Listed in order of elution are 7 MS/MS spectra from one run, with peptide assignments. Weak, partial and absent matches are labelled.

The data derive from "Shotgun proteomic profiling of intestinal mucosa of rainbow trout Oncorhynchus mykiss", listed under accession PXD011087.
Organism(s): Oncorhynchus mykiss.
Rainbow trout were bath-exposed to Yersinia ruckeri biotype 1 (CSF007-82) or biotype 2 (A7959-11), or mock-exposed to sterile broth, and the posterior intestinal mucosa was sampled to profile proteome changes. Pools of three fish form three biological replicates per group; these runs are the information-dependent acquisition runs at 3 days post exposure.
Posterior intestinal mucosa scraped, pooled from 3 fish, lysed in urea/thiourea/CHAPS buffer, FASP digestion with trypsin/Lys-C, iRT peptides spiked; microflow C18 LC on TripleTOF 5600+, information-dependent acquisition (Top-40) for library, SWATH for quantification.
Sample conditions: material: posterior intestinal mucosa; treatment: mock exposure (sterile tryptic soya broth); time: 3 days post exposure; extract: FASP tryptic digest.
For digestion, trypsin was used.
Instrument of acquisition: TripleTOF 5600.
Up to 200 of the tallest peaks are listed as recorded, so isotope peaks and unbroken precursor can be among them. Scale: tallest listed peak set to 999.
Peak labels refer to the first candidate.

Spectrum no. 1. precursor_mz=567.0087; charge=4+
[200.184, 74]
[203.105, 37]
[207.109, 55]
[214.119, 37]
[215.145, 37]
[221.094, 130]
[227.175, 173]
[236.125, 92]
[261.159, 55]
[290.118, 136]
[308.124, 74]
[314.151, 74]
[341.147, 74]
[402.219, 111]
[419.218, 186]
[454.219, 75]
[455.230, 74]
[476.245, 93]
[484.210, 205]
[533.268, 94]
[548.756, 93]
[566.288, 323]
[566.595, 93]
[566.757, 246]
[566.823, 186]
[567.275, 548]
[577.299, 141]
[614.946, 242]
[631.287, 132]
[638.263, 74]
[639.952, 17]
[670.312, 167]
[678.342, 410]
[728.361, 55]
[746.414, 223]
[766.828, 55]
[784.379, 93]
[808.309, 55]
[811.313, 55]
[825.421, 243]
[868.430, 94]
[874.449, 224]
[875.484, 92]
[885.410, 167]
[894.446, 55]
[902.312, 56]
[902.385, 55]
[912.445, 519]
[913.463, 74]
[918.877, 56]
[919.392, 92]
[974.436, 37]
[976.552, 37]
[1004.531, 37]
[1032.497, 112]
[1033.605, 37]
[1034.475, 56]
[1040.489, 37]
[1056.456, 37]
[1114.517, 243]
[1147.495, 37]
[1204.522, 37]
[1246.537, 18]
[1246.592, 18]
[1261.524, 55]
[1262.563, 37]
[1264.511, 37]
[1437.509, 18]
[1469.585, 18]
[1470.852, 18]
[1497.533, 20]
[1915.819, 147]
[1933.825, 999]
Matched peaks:
261.159: y3 +GGK
419.218: y5 +GT
533.268: y6 +N
784.379: y8 +NH
885.410: y9 +T
1032.497: y10 +F
1147.495: y11 +D
1204.522: y12 +G
631.287: y13²⁺ +G
766.828: y15-NH3²⁺
Possible identities:
#1 VIPQFMC(cam)QGGDFTNHNGTGGK, 90%
Theoretical neutral mass: 2264.0103 Da | Stretches of unproven order: V1-Q8, N14-H15, G17-T18, G19-K21

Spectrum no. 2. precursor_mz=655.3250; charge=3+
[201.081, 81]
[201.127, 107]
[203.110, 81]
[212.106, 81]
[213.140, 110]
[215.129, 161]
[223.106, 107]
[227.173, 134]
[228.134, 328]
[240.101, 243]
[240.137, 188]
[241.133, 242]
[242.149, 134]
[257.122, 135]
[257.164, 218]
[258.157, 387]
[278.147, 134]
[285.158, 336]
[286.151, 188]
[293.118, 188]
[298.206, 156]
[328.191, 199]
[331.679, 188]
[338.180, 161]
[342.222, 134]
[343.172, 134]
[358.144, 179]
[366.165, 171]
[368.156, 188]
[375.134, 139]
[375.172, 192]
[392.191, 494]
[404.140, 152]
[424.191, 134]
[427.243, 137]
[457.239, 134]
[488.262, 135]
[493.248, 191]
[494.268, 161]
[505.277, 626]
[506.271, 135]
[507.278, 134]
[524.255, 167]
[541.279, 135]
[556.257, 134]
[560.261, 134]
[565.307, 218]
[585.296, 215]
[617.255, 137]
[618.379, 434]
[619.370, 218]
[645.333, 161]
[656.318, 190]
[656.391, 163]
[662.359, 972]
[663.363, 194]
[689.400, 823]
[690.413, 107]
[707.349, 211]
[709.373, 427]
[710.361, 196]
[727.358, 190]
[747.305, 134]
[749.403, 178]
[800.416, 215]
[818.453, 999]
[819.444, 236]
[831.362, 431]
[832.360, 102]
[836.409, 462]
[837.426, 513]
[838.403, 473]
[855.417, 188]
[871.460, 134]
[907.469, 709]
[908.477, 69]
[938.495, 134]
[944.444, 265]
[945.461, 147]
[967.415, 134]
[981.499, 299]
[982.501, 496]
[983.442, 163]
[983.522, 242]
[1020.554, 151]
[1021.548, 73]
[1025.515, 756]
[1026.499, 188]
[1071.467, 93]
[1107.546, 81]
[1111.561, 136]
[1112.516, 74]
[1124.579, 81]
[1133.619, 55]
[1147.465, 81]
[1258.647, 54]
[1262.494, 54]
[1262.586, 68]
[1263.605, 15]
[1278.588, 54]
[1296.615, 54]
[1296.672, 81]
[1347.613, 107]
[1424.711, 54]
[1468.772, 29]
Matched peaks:
278.147: y2 +MK
392.191: y3 +N
505.277: y4 +L
689.400: y6 +AL
818.453: y7 +E
981.499: y8 +Y
285.158: b3 +GNI
541.279: b5 +QQ
983.442: b9
375.172: y3-NH3
488.262: y4-NH3
800.416: y7-H2O
1278.588: y11-NH3
945.461: y16-NH3²⁺
524.255: b5-NH3
836.409: b8-H2O
257.164: a3
Possible identities:
#1 GNIQQQGQEYEALLNMK, 90%
Theoretical neutral mass: 1962.9469 Da | Stretches of unproven order: G1-I3, Q6-E9, A12-L13, M16-K17

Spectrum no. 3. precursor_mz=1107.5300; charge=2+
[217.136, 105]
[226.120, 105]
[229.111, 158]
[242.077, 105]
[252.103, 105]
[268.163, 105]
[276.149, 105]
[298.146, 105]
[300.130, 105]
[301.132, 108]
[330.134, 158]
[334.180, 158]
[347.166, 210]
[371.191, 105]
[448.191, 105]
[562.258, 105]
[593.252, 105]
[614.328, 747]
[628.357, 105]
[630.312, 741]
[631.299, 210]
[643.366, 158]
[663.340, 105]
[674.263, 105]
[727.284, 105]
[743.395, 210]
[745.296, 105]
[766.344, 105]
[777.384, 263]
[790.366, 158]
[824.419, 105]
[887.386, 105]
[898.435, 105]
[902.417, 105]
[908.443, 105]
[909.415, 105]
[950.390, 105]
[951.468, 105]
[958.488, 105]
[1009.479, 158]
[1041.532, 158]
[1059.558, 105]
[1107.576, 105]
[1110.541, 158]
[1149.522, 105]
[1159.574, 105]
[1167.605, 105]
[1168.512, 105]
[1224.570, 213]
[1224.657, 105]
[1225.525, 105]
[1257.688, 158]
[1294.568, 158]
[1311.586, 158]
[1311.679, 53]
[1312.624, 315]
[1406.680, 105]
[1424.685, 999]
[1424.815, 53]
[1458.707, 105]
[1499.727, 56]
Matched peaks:
347.166: y3 +GDR
614.328: y6 +PGI
777.384: y7 +Y
908.443: y8 +M
1009.479: y9 +T
1110.541: y10 +T
1224.570: y12 +GG
1311.586: y13 +S
1424.685: y14 +L
790.366: b7
1149.522: y11-H2O
1294.568: y13-NH3
1406.680: y14-H2O
268.163: internal PGI
300.130: internal ANN
Possible identities:
#1 DLYANNVLSGGTTMYPGIGDR, 90%
Theoretical neutral mass: 2213.0423 Da | Stretches of unproven order: D1-V7, P16-I18, G19-R21

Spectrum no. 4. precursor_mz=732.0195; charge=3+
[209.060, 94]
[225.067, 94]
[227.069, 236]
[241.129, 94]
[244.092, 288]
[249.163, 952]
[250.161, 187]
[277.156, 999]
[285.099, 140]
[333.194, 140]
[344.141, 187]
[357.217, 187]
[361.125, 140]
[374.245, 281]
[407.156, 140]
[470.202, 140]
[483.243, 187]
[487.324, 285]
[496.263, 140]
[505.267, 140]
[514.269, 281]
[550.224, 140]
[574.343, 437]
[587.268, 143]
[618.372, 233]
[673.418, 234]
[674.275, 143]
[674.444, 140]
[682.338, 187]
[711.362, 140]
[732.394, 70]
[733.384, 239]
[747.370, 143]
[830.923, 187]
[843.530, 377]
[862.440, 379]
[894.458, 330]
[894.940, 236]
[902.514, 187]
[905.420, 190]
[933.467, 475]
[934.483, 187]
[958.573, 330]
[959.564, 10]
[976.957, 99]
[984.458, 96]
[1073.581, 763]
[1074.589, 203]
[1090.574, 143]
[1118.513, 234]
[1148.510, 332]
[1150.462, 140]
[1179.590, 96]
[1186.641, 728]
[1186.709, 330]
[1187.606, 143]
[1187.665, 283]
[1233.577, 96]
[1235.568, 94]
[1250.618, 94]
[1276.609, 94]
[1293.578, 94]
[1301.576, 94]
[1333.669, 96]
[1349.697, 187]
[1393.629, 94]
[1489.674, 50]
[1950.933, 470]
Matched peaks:
487.324: y4
618.372: y5 +M
862.440: y7 +ED
933.467: y8 +A
894.458: y15²⁺
1950.933: y16 +Y
244.092: b2 +DQ
407.156: b3 +Y
1148.510: b9
227.069: b2-NH3
Possible identities:
#1 DQYQVERDNLAEDMNLLK, 45%
#2 DQYQVERDNLAEDMNLIK, 45%

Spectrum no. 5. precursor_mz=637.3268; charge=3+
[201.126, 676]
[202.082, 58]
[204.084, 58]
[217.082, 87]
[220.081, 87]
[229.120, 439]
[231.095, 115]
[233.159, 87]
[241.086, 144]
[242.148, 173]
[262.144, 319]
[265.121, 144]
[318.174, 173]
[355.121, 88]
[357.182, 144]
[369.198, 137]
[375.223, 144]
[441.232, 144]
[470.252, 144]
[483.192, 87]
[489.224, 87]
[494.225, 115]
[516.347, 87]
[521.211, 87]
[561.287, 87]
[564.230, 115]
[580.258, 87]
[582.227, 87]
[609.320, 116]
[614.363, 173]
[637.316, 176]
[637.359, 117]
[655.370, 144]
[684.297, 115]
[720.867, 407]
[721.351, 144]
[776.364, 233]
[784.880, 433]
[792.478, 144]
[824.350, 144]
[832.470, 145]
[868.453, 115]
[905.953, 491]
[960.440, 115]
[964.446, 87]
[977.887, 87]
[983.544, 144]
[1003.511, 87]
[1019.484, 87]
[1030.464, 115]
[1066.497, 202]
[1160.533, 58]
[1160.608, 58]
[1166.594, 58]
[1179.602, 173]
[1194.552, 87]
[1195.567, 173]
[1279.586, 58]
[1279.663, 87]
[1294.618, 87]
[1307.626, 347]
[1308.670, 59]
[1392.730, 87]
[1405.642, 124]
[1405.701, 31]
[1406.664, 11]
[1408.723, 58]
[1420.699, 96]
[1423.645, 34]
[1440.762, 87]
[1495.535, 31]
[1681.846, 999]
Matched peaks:
262.144: y2 +DK
375.223: y3 +I
609.320: y5 +SF
983.544: y8 +RFA
720.867: y12²⁺
784.880: y13²⁺ +Q
1681.846: y14 +L
561.287: y14³⁺
905.953: y15²⁺ +E
229.120: b2 +VE
470.252: b4 +LQ
1195.567: y10-NH3
1308.670: y11-NH3
776.364: y13-NH3²⁺
1066.497: b9-NH3
201.126: a2
242.148: internal LQ
Possible identities:
#1 VELQDLNDRFASFIDK, 99%
Theoretical neutral mass: 1908.9581 Da | Stretches of unproven order: D5-D8, R9-A11, S12-F13, D15-K16

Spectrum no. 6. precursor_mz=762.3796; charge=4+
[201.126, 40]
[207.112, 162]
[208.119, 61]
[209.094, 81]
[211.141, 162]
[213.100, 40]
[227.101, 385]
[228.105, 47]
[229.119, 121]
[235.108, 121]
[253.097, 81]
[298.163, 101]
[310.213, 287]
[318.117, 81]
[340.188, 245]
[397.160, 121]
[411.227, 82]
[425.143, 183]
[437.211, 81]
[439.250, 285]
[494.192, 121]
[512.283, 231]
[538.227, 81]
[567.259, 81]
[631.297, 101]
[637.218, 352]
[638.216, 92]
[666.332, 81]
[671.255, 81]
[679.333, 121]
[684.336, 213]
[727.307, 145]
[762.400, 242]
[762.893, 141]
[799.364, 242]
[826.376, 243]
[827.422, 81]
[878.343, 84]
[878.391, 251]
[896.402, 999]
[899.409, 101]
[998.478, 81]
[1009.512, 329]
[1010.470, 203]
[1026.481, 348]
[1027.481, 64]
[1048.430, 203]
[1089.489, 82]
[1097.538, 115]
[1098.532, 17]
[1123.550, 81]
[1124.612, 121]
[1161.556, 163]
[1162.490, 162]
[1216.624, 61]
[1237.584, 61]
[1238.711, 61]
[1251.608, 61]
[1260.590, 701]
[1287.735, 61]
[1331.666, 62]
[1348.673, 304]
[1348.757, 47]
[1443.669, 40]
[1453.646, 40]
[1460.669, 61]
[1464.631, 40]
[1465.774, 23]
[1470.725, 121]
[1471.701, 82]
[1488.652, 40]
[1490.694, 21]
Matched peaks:
512.283: y4
684.336: y6 +GD
799.364: y7 +D
896.402: y8 +P
1009.512: y9 +L
1251.608: y11 +EI
1348.673: y12 +P
235.108: b2 +YA
1048.430: b9
1260.590: b11 +IV
679.333: b12²⁺ +P
1470.725: b13 +I
666.332: y6-H2O
878.391: y8-H2O
1331.666: y12-NH3
1460.669: y13-NH3
207.112: a2
209.094: internal EP-H2O
227.101: internal EP
229.119: internal VE
310.213: internal IVP
340.188: internal PEI
425.143: internal DGDH
637.218: internal PDGDHD
228.105: internal EP iso1
638.216: internal PDGDHD iso1
Possible identities:
#1 YASIC(cam)QMHGIVPIVEPEILPDGDHDLK, 90%
Theoretical neutral mass: 3045.4940 Da | Stretches of unproven order: Y1-A2, S3-G9, I10-V11, V14-E15, E17-I18, G22-D23, H24-K27

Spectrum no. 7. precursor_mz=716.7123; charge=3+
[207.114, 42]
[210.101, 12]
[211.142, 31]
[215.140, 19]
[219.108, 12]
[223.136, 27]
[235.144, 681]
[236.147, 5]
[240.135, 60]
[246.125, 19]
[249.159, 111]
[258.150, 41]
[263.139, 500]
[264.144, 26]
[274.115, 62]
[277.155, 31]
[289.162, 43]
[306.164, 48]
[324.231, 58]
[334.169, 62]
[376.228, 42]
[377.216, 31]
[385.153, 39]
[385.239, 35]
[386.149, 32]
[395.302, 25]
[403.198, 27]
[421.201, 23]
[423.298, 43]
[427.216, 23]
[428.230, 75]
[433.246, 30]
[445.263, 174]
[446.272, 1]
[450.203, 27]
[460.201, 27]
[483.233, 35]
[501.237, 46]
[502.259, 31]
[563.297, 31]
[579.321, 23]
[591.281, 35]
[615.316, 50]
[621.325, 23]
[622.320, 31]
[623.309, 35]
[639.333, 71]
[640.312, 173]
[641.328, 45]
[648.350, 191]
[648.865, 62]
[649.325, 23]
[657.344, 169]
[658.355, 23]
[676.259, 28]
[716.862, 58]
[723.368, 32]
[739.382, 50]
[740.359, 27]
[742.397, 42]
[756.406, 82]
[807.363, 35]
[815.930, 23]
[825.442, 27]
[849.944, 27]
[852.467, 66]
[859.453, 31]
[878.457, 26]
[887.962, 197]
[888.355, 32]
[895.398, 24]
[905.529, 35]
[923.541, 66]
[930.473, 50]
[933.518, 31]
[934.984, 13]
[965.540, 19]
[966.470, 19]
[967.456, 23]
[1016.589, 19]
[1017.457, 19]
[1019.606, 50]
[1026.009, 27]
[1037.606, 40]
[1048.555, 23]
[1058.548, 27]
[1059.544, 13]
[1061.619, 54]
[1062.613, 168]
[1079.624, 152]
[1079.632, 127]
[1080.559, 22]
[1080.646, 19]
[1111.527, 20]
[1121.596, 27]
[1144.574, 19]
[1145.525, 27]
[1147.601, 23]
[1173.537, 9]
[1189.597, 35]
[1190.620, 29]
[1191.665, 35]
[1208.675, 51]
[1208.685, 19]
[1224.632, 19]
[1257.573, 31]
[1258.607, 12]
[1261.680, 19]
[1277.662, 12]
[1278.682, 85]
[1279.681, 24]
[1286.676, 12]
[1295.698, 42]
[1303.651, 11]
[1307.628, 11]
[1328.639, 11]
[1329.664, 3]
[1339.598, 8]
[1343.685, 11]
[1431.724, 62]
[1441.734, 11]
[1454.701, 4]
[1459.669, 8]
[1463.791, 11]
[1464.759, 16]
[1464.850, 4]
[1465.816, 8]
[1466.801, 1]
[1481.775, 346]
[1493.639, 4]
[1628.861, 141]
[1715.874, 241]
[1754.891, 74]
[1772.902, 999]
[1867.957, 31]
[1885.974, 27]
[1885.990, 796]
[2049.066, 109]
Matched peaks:
445.263: y3 +NRR
223.136: y3²⁺
657.344: y5 +PD
756.406: y6 +V
1079.632: y9 +PLL
1208.675: y10 +E
1295.698: y11 +S
648.350: y11²⁺
1481.775: y12 +W
1628.861: y13 +F
1715.874: y14 +S
1772.902: y15 +G
1885.990: y16 +I
2049.066: y17 +Y
263.139: b2 +VY
376.228: b3 +I
433.246: b4 +G
428.230: y3-NH3
639.333: y5-H2O
640.312: y5-NH3
739.382: y6-NH3
852.467: y7-NH3
965.540: y8-NH3
1061.619: y9-H2O
1062.613: y9-NH3
1191.665: y10-NH3
1278.682: y11-NH3
1463.791: y12-H2O
1464.759: y12-NH3
849.944: y14-NH3²⁺
1754.891: y15-H2O
878.457: y15-NH3²⁺
1867.957: y16-H2O
934.984: y16-NH3²⁺
502.259: b5-H2O
649.325: b6-H2O
235.144: a2
211.142: internal PL
249.159: internal YI-CO
277.155: internal YI
423.298: internal PLLV
427.216: internal SEPL
483.233: internal PDNR
236.147: a2 iso1
264.144: b2 iso1
1279.681: y11-NH3 iso1
Possible identities:
#1 VYIGSFWSEPLLVPDNRR, 99%
Theoretical neutral mass: 2147.1164 Da | Stretches of unproven order: P10-L12, P14-D15, N16-R18